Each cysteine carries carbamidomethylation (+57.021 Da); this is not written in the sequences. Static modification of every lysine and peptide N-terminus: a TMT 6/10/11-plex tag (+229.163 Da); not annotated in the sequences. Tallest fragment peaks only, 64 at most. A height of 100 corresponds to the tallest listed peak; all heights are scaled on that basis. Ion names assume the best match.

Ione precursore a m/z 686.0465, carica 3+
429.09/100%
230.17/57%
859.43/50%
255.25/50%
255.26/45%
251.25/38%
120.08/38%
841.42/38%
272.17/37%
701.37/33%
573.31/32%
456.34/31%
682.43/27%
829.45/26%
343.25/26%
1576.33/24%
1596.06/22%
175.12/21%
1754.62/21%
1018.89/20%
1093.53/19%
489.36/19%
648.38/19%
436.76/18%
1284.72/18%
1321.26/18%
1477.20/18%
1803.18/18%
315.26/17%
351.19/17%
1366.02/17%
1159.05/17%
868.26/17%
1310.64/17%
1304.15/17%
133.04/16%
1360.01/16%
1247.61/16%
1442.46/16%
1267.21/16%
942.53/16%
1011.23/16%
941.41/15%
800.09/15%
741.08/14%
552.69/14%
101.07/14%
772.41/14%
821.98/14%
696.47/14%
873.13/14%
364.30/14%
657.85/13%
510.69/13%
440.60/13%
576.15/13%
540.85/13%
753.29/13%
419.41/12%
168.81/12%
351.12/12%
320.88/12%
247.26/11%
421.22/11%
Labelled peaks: imm Q 101.07; y1 175.12; whole tag 230.17; y2 272.17; b3 573.31; b4 701.37; b5 772.41; y7 829.45; b6-H2O 841.42; b6 859.43; y8 942.53; y12 1284.72
Possible sequences:
- EVDQASLAAISQQLTPR - almost certain, 99%
Mods: only the fixed ones; Mass error: +0.7 ppm; Intensity explained: 25%; Protein match: Talin 1 (A0A3Q2DFV7); Residues: 1598-1614; Taxon: Cyprinodon variegatus; Measured neutral mass: 2055.118 Da; Residues whose order the peaks leave open: E1-D3, L7-A9, S11-T15

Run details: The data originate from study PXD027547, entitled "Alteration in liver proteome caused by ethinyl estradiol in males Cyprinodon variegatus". In terms of species, the sample is from Cyprinodon variegatus. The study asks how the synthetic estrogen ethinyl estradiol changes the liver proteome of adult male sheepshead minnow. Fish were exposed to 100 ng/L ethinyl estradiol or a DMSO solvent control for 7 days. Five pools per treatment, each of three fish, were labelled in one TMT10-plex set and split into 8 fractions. Recorded for this sample: run type: fraction series; material: liver; sex: male; TMT mix: 5 ethinyl estradiol 100 ng/L pools and 5 solvent control (DMSO) pools; time: 7 days exposure. The protein sample was treated with trypsin for digestion. The peptides were measured on LTQ Orbitrap Elite.